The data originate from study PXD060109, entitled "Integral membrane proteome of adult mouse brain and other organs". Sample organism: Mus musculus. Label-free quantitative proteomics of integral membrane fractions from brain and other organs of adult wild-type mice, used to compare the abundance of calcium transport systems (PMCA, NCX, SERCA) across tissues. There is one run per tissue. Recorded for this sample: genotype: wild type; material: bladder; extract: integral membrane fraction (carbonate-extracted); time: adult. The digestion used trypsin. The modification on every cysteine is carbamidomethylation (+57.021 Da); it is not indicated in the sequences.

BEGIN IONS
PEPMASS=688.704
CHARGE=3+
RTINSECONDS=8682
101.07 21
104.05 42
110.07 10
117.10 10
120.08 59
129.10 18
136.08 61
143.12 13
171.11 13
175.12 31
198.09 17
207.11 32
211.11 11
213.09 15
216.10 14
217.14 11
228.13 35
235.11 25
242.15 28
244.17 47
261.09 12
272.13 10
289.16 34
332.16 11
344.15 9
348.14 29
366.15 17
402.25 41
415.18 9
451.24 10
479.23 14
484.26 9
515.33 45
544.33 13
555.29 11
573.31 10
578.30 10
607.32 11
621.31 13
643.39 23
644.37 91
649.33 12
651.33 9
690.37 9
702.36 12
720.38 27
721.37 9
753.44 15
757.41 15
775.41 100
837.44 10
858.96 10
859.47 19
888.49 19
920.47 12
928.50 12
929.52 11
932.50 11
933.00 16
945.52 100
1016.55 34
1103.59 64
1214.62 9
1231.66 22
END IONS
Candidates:
  FSMLVAAIQSAGLMEILNR, probability 99%
Elemental formula: C91H154N24O26S2
Theoretical neutral mass: 2063.0908 Da
Explained intensity: 73%
Bond coverage: 17 of 18
Residues whose order the peaks leave open: F1-S2
Ion assignments: 175.12 y1 +R, 289.16 y2 +N, 402.25 y3 +L, 515.33 y4 +I, 644.37 y5 +E, 775.41 y6 +M, 888.49 y7 +L, 945.52 y8 +G, 1016.55 y9 +A, 1103.59 y10 +S, 1231.66 y11 +Q, 235.11 b2 +FS, 366.15 b3 +M, 479.23 b4 +L, 578.30 b5 +V, 649.33 b6 +A, 720.38 b7 +A, 272.13 y2-NH3, 757.41 y6-H2O, 928.50 y8-NH3, 1214.62 y11-NH3, 607.32 y11-H2O²⁺, 348.14 b3-H2O, 702.36 b7-H2O, 207.11 a2, 451.24 a4, 143.12 int(VA-CO), 171.11 int(VA), 198.09 int(QS-H2O), 216.10 int(QS), 228.13 int(LN), 242.15 int(IQ), 261.09 int(ME), 332.16 int(SML), 101.07 immonium Q, 104.05 immonium M, 120.08 immonium F